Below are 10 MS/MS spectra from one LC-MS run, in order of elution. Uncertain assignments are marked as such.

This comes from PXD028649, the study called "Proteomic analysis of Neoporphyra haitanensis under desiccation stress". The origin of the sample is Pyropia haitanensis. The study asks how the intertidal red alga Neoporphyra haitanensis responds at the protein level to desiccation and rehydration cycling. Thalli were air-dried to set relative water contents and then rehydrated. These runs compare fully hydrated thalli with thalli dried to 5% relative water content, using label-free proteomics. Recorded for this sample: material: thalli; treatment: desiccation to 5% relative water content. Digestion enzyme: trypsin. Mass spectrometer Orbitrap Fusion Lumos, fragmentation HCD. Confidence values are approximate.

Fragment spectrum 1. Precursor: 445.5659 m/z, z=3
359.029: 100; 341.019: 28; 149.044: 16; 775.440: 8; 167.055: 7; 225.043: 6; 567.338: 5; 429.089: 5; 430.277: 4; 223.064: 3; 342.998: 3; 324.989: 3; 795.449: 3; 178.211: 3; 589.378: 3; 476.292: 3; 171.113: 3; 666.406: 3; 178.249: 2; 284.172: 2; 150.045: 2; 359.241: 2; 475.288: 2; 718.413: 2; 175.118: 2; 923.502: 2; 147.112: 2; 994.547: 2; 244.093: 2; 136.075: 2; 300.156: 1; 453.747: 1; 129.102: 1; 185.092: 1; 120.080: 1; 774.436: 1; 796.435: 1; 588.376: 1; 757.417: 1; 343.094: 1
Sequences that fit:
  PDQAQEVHAALR, good
Theoretical neutral mass: 1333.6739 Da
Fragment assignments: 175.118 y(1)+ | 185.092 a(2)+ | 284.172 y(5)++ | 359.241 y(3)+ | 430.277 y(4)+ | 453.747 y(8)-NH3++ | 567.338 y(5)+ | 666.406 y(6)+ | 795.449 y(7)+ | 923.502 y(8)+ | 994.547 y(9)+

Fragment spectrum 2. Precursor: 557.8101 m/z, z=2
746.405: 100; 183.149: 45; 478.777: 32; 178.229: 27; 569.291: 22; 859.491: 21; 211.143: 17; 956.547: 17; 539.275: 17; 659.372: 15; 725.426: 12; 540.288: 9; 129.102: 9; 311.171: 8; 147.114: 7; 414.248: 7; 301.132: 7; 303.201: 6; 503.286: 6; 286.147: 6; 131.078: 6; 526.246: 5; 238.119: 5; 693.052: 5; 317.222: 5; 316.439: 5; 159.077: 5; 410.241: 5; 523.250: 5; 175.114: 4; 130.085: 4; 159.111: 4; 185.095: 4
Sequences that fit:
  GTPISGVAEGVK, firm
Theoretical neutral mass: 1113.6030 Da
Fragment assignments: 129.102 y(1)-H2O+ | 130.085 y(1)-NH3+ | 147.114 y(1)+ | 159.077 b(2)+ | 183.149 int PI-CO | 211.143 int PI | 238.119 b(3)-H2O+ | 303.201 y(3)+ | 478.777 y(10)++ | 503.286 y(5)+ | 659.372 y(7)+ | 746.405 y(8)+ | 859.491 y(9)+ | 956.547 y(10)+

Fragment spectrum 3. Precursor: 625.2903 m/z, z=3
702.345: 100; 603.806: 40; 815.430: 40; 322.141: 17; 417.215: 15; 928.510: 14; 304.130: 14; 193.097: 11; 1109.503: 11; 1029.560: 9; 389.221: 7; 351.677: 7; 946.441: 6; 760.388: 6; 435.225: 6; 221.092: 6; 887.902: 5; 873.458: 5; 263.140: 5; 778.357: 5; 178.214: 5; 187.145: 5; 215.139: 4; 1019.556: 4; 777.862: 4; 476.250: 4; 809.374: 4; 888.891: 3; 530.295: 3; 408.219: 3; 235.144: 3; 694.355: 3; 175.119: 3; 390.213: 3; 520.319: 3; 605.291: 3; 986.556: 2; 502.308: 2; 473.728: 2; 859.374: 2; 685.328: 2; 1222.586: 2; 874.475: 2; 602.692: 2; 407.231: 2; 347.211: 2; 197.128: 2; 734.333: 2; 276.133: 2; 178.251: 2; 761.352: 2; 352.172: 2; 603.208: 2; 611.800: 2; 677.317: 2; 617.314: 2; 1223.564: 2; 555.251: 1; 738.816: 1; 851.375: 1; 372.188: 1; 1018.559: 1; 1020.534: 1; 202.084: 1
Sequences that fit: unassigned

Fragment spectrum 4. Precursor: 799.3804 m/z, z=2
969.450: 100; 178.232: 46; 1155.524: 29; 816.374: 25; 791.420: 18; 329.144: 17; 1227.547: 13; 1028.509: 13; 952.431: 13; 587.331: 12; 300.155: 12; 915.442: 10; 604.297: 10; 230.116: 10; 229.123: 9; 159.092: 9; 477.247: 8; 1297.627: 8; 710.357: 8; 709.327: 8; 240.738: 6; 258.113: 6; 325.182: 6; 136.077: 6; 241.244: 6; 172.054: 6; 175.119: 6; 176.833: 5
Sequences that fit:
  LDAAAWPYTMSASGR as its M+1 isotope, firm
Theoretical neutral mass: 1595.7402 Da
Fragment assignments: 136.077 Imm-Y | 159.092 Imm-W | 175.119 y(1)+ | 229.123 b(2)+ | 300.155 b(3)+ | 329.144 int DAAA | 477.247 y(5)+ | 709.327 y(7)+ | 952.431 y(9)-NH3+ | 969.450 y(9)+ | 1155.524 y(10)+

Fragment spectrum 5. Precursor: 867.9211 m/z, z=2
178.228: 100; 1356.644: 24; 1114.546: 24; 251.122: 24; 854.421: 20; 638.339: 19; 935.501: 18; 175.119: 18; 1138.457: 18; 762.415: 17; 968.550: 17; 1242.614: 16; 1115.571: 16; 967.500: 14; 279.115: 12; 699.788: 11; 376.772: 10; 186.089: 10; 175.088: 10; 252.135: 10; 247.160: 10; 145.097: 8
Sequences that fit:
  MFVNGAFLTDYKGDR as its M+1 isotope, good
Theoretical neutral mass: 1732.8243 Da
Fragment assignments: 175.119 y(1)+ | 251.122 a(2)+ | 279.115 b(2)+ | 967.500 y(8)+ | 1114.546 y(9)+ | 1242.614 y(11)+ | 1356.644 y(12)+

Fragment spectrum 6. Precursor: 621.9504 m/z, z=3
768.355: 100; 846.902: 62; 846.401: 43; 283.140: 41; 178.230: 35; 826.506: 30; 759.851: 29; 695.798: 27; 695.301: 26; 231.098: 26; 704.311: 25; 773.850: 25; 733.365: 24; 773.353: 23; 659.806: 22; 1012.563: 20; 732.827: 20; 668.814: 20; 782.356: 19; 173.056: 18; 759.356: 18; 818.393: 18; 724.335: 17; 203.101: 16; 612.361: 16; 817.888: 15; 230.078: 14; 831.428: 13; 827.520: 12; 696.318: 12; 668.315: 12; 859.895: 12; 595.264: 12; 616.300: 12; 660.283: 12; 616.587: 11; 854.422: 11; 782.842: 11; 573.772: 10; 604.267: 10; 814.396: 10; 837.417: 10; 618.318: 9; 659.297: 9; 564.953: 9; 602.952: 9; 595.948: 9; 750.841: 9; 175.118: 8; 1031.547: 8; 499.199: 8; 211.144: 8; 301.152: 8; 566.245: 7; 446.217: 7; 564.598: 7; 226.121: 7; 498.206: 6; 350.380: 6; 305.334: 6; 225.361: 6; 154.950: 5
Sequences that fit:
  GDGVAEAWLGHPVFQDK, carrying a calcium ion in place of two protons (+37.947 Da) at an undetermined site, tentative
Fragment assignments: 173.056 b(2)+ | 230.078 b(3)+ | 659.806 y(11)-NH3++ | 668.315 y(11)++ | 668.814 y(11)++ M+1 | 759.356 y(13)-H2O++ | 759.851 y(13)-H2O++ M+1 | 768.355 y(13)++ | 817.888 y(14)++ | 818.393 y(14)++ M+1 | 846.401 y(15)++ | 846.902 y(15)++ M+1

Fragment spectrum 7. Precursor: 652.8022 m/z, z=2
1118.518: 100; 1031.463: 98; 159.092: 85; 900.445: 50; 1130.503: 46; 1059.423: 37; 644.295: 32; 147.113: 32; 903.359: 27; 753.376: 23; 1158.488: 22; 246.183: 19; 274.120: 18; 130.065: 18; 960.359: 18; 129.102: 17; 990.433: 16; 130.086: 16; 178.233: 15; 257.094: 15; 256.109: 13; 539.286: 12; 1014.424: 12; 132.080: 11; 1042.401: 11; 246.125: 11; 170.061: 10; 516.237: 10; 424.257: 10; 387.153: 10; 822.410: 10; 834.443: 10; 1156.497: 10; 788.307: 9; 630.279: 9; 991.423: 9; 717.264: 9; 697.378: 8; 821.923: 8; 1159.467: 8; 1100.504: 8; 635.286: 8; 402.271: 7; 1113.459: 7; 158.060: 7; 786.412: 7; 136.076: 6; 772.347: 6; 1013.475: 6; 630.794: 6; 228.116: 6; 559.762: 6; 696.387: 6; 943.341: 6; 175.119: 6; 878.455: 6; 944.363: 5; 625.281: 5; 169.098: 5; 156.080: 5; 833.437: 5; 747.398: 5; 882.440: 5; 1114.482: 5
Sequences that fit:
  WSMFVDDGVVK, carrying a sodium ion in place of a proton (+21.982 Da) at an undetermined site, good
Fragment assignments: 129.102 y(1)-H2O+ | 130.086 y(1)-NH3+ | 147.113 y(1)+ | 159.092 Imm-W | 246.125 a(2)+ | 246.183 y(2)+ | 256.109 b(2)-H2O+ | 274.120 b(2)+ | 387.153 b(3)-H2O+ | 402.271 y(4)+ | 559.762 y(10)++ | 644.295 precursor-NH3++ | 753.376 y(7)+ | 788.307 b(6)+ | 882.440 y(8)-H2O+ | 900.445 y(8)+ | 960.359 b(8)+ | 1013.475 y(9)-H2O+ | 1059.423 b(9)+ | 1100.504 y(10)-H2O+ | 1118.518 y(10)+ | 1130.503 a(10)+ | 1158.488 b(10)+

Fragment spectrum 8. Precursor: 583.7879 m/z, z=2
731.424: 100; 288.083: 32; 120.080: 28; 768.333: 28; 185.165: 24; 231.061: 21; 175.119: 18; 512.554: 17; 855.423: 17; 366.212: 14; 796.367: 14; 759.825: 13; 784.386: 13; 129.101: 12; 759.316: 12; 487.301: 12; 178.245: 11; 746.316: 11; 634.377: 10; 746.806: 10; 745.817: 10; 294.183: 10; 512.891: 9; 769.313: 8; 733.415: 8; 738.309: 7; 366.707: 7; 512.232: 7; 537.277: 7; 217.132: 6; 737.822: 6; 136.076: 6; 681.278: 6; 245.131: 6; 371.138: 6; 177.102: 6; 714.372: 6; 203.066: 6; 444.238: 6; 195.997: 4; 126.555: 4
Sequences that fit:
  DDGFPFLQAR as its M+1 isotope, firm
Theoretical neutral mass: 1164.5564 Da
Fragment assignments: 120.080 Imm-F | 175.119 y(1)+ | 203.066 a(2)+ | 217.132 int FP-CO | 231.061 b(2)+ | 245.131 int FP | 288.083 b(3)+ | 366.212 y(6)++ | 487.301 y(4)+ | 634.377 y(5)+ | 731.424 y(6)+

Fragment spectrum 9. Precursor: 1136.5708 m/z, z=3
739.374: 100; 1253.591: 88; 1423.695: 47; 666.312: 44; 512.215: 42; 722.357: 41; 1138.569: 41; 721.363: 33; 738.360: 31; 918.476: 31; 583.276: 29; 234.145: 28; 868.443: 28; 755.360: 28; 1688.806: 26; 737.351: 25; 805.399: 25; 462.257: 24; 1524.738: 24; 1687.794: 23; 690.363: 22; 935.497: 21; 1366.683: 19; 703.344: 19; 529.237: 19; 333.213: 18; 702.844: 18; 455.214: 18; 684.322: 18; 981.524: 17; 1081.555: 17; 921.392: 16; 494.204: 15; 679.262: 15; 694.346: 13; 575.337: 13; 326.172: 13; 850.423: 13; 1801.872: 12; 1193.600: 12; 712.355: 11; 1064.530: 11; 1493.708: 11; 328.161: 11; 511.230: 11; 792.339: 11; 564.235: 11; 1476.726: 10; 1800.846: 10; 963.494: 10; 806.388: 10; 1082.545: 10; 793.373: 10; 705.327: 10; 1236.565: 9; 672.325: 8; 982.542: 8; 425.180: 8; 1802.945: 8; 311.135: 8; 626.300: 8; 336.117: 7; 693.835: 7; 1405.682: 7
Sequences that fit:
  QAQNSPIPVEEQTAIIYTGIN(deam)GYLDDIEVSK as its M+1 isotope, good
Theoretical neutral mass: 3405.6828 Da
Fragment assignments: 234.145 y(2)+ | 311.135 b(3)-NH3+ | 326.172 int PVE | 328.161 b(3)+ | 333.213 y(3)+ | 336.117 int N(deam)GY | 425.180 b(4)-NH3+ | 455.214 int PVEE | 462.257 y(4)+ | 511.230 b(5)-H2O+ | 512.215 b(5)-NH3+ | 529.237 b(5)+ | 575.337 y(5)+ | 583.276 int PVEEQ | 626.300 b(6)+ | 684.322 int PVEEQT | 690.363 y(6)+ | 703.344 y(13)-H2O++ | 712.355 y(13)++ | 721.363 b(7)-H2O+ | 722.357 b(7)-NH3+ | 739.374 b(7)+ | 805.399 y(7)+ | 918.476 y(8)+ | 935.497 b(9)+ | 1064.530 b(10)+ | 1081.555 y(9)+ | 1138.569 y(10)+ | 1193.600 b(11)+ | 1236.565 y(11)-NH3+ | 1253.591 y(11)+ | 1366.683 y(12)+ | 1405.682 b(13)-NH3+ | 1423.695 y(13)+ | 1493.708 b(14)+ | 1524.738 y(14)+ | 1687.794 y(15)+ | 1688.806 y(15)+ M+1

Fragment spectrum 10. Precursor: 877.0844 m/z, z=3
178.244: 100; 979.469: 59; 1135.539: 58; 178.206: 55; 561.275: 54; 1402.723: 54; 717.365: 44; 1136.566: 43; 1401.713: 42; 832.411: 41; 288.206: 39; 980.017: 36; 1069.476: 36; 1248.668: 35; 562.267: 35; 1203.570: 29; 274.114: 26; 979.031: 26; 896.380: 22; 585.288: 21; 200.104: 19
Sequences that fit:
  QTGEDAFFIEGNALGVFDGVGGSANR as its M+1 isotope, tentative
Fragment assignments: 561.275 y(6)+ | 717.365 y(8)+ | 896.380 b(8)+ | 979.469 y(10)+